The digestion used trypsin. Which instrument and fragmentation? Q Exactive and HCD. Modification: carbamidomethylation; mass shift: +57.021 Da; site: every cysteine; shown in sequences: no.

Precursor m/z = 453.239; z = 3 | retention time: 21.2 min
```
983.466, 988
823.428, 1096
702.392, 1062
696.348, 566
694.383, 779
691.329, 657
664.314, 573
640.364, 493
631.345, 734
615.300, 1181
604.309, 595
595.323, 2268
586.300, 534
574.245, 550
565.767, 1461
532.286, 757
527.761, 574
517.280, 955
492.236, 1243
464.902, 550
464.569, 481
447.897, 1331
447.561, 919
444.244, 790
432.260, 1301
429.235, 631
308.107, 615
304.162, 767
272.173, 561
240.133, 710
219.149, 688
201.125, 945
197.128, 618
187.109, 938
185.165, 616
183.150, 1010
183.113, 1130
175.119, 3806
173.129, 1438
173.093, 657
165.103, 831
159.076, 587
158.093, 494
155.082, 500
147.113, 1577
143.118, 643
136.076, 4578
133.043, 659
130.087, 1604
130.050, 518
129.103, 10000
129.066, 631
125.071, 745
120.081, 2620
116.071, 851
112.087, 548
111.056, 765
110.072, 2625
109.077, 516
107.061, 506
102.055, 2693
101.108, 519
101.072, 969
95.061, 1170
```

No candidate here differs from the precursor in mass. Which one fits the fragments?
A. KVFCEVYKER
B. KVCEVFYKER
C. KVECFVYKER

Option A.

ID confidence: 0.99
Assigned peaks:
| m/z | ion |
|---|---|
| 175.12 | y(1) |
| 304.16 | y(2) |
| 432.26 | y(3) |
| 595.32 | y(4) |
| 694.38 | y(5) |
| 823.43 | y(6) |
| 983.47 | y(7) |
| 492.24 | y(7)++ |
| 565.77 | y(8)++ |
| 615.30 | y(9)++ |
| 664.31 | b(5) |
| 158.09 | y(1)-NH3 |
| 101.11 | a(1) |
| 447.56 | precursor-NH3+++ |
| 102.06 | imm(E) |
| 112.09 | imm(R-NH3) |
| 120.08 | imm(F) |
| 133.04 | imm(C(cam)) |
| 136.08 | imm(Y) |
| 447.90 | precursor-NH3+++ iso1 |